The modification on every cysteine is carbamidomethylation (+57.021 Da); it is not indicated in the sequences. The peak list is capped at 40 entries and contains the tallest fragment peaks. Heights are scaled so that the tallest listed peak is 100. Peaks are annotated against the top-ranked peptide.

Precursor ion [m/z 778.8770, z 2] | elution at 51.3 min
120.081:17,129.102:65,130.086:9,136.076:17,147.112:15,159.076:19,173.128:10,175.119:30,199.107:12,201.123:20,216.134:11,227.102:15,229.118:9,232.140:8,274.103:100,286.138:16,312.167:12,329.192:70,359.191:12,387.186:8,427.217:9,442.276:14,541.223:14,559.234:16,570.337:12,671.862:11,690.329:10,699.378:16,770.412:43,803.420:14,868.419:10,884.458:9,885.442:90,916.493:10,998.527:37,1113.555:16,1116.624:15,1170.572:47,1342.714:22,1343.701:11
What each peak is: 175.119: y1 +R | 232.140: y2 +G | 329.192: y3 +P | 442.276: y4 +L | 570.337: y5 +Q | 699.378: y6 +E | 770.412: y7 +A | 885.442: y8 +N[Deamidated] | 998.527: y9 +I | 1113.555: y10 +D | 1170.572: y11 +G | 159.076: b2 +TG | 274.103: b3 +D | 387.186: b4 +L | 559.234: b6 +GD | 312.167: y3-NH3 | 868.419: y8-NH3 | 541.223: b6-H2O | 359.191: a4 | 201.123: internal DL-CO | 229.118: internal DL | 286.138: internal GDL
First choice: TGDLGDIN[Deamidated]AEQLPGR (confidence 99%)
Calculated monoisotopic mass: 1555.7478 Da
Explained intensity: 69%
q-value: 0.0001
Protein's organism: Mus musculus

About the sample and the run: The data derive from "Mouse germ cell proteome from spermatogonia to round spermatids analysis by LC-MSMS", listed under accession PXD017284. Organism: Mus musculus. Recorded for this sample: material: male germ cells; time: round spermatids; fraction: fraction 1. Peptides were produced with trypsin as the protease. Instrument and fragmentation method: Q Exactive HF, HCD.